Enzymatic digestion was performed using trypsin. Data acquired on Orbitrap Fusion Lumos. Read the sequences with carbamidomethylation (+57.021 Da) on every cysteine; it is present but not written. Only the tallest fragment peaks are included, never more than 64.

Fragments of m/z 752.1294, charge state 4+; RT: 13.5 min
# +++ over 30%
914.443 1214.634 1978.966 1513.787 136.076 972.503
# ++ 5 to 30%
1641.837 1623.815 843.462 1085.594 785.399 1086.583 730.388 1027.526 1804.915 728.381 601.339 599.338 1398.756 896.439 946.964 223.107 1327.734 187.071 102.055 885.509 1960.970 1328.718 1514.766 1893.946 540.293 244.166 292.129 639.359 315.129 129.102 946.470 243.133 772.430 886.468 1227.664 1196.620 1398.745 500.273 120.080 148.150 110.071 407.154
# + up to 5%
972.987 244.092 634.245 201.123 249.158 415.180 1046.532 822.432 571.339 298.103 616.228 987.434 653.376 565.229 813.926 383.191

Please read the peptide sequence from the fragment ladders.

The precursor at m/z 752.1294 with charge 4+ has a neutral mass of 3004.488 Da.

y ions in order from the C-terminus, measured from water plus a proton (19.018):
y2 244.166: +225.148 = a gap, perhaps K + P
y? 601.339: +357.173 = residues not identified by this step
y? 730.388: +129.049 = E
y? 843.462: +113.074 = L/I
y? 972.503: +129.041 = E
y? 1085.594: +113.091 = L/I
y? 1214.634: +129.040 = E
y? 1327.734: +113.100 = L/I
y? 1398.756: +71.022 = A
y? 1513.787: +115.031 = D
y? 1641.837: +128.050 = Q
y? 1804.915: +163.078 = Y
y? 1978.966: +174.051 = maybe S + S
Between the last y ion and the whole peptide (MH+): 1026.53 = residues not identified by this step

b ladder from the N-terminus, baseline proton = 1.007:
b? 500.273: +499.266 = residues not identified by this step
b? 599.338: +99.065 = V
b? 728.381: +129.043 = E
b? 785.399: +57.018 = G
b? 914.443: +129.044 = E
b? 1027.526: +113.083 = L/I

Together the steps give <499.266>VEGEL<174.051>YQDALELELE<357.173><225.148>, with each open stretch written as its mass. Each L may be isoleucine.

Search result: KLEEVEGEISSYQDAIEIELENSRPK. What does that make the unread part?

- KLEE: calculated 499.264, observed 499.266
- SS: calculated 174.064, observed 174.051
- NSR: calculated 357.176, observed 357.173
- PK: calculated 225.148, observed 225.148
Total: 3004.488 Da calculated, 3004.488 Da from the precursor.

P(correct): 0.99
Fragment ions: 244.17: y2; 601.34: y5; 730.39: y6; 843.46: y7; 972.50: y8; 1085.59: y9; 1214.63: y10; 1327.73: y11; 1398.76: y12; 1513.79: y13; 1641.84: y14; 1804.92: y15; 946.47: y16++; 1978.97: y17; 1046.53: y18++; 500.27: b4; 599.34: b5; 728.38: b6; 785.40: b7; 914.44: b8; 1027.53: b9; 896.44: b16++; 129.10: y1-H2O; 1196.62: y10-H2O; 1623.82: y14-H2O; 1960.97: y17-H2O; 187.07: int. EG; 201.12: int. IS; 243.13: int. LE; 244.09: int. QD; 292.13: int. YQ; 315.13: int. QDA; 407.15: int. YQD; 415.18: int. EVEG; 102.06: E immonium; 136.08: Y immonium; 946.96: y16++ M+1